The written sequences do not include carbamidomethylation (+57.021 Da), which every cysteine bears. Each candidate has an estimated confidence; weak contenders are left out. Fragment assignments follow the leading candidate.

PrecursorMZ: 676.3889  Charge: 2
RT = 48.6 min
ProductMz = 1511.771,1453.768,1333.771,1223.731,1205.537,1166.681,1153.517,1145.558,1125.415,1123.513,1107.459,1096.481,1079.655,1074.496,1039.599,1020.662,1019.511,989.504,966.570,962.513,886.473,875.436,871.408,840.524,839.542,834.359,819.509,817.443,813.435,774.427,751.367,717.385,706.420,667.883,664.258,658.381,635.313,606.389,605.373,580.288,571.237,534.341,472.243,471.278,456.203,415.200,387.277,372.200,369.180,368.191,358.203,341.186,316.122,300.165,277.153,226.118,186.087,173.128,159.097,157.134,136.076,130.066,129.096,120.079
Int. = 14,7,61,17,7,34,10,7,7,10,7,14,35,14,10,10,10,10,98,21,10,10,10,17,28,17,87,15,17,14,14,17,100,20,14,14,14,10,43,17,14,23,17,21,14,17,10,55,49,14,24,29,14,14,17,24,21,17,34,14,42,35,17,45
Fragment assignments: y3 = 387.277, y4 = 534.341, y5 = 605.373, y6 = 706.420, y7 = 819.509, y8 = 966.570, y9 = 1079.655, y10 = 1166.681, y11 = 1223.731, b2 = 186.087, b4-H2O = 368.191, b4-NH3 = 369.180, precursor-NH3++ = 667.883, immonium F = 120.079
Call: QGSLFLTAFVIR
Match probability: 99%
Mass error: -2.0 ppm; Matched intensity: 41%; Backbone bonds with an ion: 9 of 11; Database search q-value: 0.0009; Species: Ornithodoros moubata; Observed mass: 1350.763 Da

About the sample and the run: Sample source (organism): Ornithodoros moubata. Saliva of adult Ornithodoros moubata ticks was analysed separately for females and males to characterise the salivary proteome. Three biological replicate saliva pools per sex were run by label-free DDA LC-MS/MS. Sample conditions: material: saliva; time: adult. For digestion, trypsin was used. Which instrument? TripleTOF 6600.